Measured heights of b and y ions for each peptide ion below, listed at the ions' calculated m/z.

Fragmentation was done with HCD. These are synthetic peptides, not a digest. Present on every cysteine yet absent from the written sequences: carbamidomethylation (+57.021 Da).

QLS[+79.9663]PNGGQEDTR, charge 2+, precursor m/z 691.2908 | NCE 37
175.119:120 = y1
242.150:80 = b2
276.167:999 = y2
391.194:150 = y3
409.148:80 = b3
487.220:80 = y9²⁺
506.201:10 = b4
520.236:100 = y4
648.295:80 = y5
705.316:190 = y6
762.338:509 = y7
876.381:270 = y8
973.433:539 = y9
1140.432:20 = y10

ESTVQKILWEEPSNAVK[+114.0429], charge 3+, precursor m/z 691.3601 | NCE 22
217.082:80 = b2
261.156:999 = y1
318.130:40 = b3
360.224:230 = y2
365.198:260 = y6²⁺
393.721:10 = b7²⁺
417.198:50 = b4
429.719:60 = y7²⁺
431.261:60 = y3
450.263:30 = b8²⁺
494.241:50 = y8²⁺
543.303:60 = b9²⁺
545.257:20 = b5
545.304:20 = y4
587.280:150 = y9²⁺
607.824:120 = b10²⁺
632.336:40 = y5
643.822:30 = y10²⁺
672.346:140 = b11²⁺
700.364:20 = y11²⁺
729.389:919 = y6
764.412:80 = y12²⁺
786.436:100 = b7
821.410:20 = b14²⁺
828.441:190 = y13²⁺
856.928:180 = b15²⁺
858.432:220 = y7
877.975:80 = y14²⁺
899.520:180 = b8
906.462:70 = b16²⁺
928.499:130 = y15²⁺
972.015:20 = y16²⁺
987.474:170 = y8
1085.599:50 = b9
1173.553:100 = y9
1214.642:50 = b10
1286.638:20 = y10
1343.684:40 = b11

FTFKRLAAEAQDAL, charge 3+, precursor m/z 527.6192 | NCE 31
132.102:360 = y1
203.139:70 = y2
249.123:70 = b2
468.277:30 = b8²⁺
524.287:20 = b4
532.798:160 = b9²⁺
568.317:260 = b10²⁺
632.346:180 = b11²⁺
666.867:10 = y12²⁺
680.388:20 = b5
689.859:999 = b12²⁺
725.378:110 = b13²⁺
864.509:30 = b7
935.546:30 = b8
1064.589:30 = b9
1135.626:30 = b10

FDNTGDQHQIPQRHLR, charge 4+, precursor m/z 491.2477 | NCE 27
175.119:30 = y1
263.103:240 = b2
377.146:30 = b3
395.564:40 = y9³⁺
403.741:110 = y6²⁺
438.250:80 = y10³⁺
460.283:80 = y7²⁺
476.592:30 = y11³⁺
478.193:20 = b4
495.599:340 = y12³⁺
524.312:180 = y8²⁺
529.282:509 = y13³⁺
567.296:959 = y14³⁺
592.842:180 = y9²⁺
605.638:999 = y15³⁺
650.242:20 = b6
656.871:130 = y10²⁺
714.384:70 = y11²⁺
742.895:380 = y12²⁺
793.419:140 = y13²⁺

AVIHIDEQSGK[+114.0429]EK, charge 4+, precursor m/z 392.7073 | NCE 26
147.113:110 = y1
171.113:410 = b2
259.650:90 = y3²⁺
276.155:190 = y2
288.161:50 = y4²⁺
325.187:20 = b6²⁺
331.677:140 = y5²⁺
389.708:110 = b7²⁺
395.706:30 = y6²⁺
421.256:90 = b4
428.877:100 = y10³⁺
453.738:50 = b8²⁺
466.572:90 = y11³⁺
474.572:70 = b12³⁺
497.254:30 = b9²⁺
499.595:30 = y12³⁺
518.293:569 = y3
534.340:50 = b5
574.283:60 = y9²⁺
575.315:759 = y4
642.813:260 = y10²⁺
649.367:100 = b6
662.347:999 = y5
778.409:150 = b7
790.405:30 = y6
906.468:40 = b8

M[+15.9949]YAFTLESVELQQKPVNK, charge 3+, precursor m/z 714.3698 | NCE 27
147.113:215 = y1
261.156:157 = y2
311.106:685 = b2
382.143:685 = b3
457.277:470 = y4
477.790:78 = y8²⁺
529.212:78 = b4
542.311:39 = y9²⁺
585.372:118 = y5
591.846:39 = y10²⁺
635.362:157 = y11²⁺
699.883:274 = y12²⁺
713.430:98 = y6
756.425:333 = y13²⁺
806.949:588 = y14²⁺
841.489:137 = y7
880.483:979 = y15²⁺
916.002:999 = y16²⁺
954.573:137 = y8
997.533:137 = y17²⁺
1083.616:196 = y9
1182.684:59 = y10
1187.529:39 = b10
1269.716:98 = y11
1398.759:59 = y12